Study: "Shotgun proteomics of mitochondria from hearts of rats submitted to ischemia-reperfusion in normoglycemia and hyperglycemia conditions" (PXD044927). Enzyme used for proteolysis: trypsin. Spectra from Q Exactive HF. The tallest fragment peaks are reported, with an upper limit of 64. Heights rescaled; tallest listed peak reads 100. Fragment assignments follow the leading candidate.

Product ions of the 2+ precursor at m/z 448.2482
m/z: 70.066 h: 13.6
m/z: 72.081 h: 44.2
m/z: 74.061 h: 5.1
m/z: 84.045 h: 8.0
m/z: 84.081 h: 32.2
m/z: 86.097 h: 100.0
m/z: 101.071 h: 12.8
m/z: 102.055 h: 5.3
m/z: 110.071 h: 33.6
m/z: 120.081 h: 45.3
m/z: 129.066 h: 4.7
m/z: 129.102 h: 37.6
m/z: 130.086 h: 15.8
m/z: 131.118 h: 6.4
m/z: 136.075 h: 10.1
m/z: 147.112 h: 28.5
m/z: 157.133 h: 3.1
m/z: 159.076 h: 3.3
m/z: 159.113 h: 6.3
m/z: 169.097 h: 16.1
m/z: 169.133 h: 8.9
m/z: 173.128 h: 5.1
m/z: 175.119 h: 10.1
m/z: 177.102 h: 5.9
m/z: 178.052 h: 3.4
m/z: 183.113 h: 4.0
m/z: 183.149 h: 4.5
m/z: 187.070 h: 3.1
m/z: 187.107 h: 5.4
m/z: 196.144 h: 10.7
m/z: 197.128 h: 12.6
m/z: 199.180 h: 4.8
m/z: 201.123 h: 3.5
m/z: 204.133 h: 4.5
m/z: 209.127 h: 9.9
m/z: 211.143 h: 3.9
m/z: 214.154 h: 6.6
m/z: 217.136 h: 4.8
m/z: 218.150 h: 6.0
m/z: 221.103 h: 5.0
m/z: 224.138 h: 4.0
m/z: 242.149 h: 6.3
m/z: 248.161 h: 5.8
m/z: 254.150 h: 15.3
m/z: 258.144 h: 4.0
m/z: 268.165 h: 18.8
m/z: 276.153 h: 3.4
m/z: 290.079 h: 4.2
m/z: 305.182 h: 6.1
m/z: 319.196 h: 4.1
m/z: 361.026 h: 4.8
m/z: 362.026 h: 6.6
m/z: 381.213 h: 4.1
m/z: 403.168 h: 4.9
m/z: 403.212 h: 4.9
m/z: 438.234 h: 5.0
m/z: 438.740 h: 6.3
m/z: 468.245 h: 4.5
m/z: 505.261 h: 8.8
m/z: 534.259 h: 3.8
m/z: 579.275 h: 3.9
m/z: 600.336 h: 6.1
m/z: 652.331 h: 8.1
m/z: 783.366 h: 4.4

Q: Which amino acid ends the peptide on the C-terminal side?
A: Lysine, i.e. K.

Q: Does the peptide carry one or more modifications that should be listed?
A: No reportable modification.

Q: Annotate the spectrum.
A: immonium V (72.081); immonium T (74.061); immonium Q-NH3 (84.045); immonium K-NH3 (84.081); immonium L/I (86.097); immonium Q (101.071); y1-H2O (129.102); y1-NH3 (130.086); immonium Y (136.075); y1 (147.112); a2 (159.113); b2-H2O (169.097); b2 (187.107); y2 (204.133); y3 (305.182); y4 (468.245); y5-NH3 (579.275)

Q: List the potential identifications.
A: VSLQYTGK (near certain, 99%)

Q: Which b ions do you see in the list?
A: b2.

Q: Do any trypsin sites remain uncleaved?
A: It has none.

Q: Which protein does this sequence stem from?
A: Titin (Ttn, A0A8I5ZUN3), residues 29419 to 29426.

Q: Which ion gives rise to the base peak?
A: m/z 86.097 = immonium L/I; the immonium ion of leucine or isoleucine.